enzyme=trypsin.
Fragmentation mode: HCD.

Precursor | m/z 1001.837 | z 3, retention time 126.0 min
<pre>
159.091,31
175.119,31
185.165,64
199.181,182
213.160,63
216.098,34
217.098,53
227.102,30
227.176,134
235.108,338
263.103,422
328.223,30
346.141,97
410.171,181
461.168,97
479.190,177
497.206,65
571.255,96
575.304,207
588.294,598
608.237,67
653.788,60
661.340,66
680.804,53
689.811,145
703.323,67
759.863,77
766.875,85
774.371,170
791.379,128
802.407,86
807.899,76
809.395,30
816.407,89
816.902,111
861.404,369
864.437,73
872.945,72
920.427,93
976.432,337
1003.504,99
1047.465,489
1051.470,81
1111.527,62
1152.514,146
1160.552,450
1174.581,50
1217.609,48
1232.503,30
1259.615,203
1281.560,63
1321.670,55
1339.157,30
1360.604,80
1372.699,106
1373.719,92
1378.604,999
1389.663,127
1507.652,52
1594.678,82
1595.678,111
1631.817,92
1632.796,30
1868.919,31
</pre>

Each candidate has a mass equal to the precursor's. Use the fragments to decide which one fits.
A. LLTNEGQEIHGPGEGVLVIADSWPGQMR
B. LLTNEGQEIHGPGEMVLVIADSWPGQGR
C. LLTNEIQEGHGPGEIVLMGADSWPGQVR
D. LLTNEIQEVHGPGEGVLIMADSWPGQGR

LLTNEGQEIHGPGEGVLVIADSWPGQMR, choice A.

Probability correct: 0.99
Fragment ions:
* 175.119 = y1
* 588.294 = y5
* 774.371 = y6
* 861.404 = y7
* 976.432 = y8
* 1047.465 = y9
* 1160.552 = y10
* 1259.615 = y11
* 1372.699 = y12
* 1868.919 = y18
* 1003.504 = y19(2+)
* 227.176 = b2
* 328.223 = b3
* 766.875 = b15(2+)
* 1631.817 = b16
* 816.407 = b16(2+)
* 872.945 = b17(2+)
* 1174.581 = b11-H2O
* 807.899 = b16-NH3(2+)
* 864.437 = b17-NH3(2+)
* 199.181 = a2
* 185.165 = internal VL-CO
* 213.160 = internal VL
* 216.098 = internal TN
* 159.091 = imm W
* 816.902 = b16(2+) 13C
Probably co-isolated: DFFSEPETMETDGLEEK/2 at m/z 1002.42, with b2 263.103, b3 410.171, b4 497.206, y5 575.304, y7 791.379, y8 920.427, y10 1152.514, y11 1281.560, y12 1378.604, y13 1507.652, y14 1594.678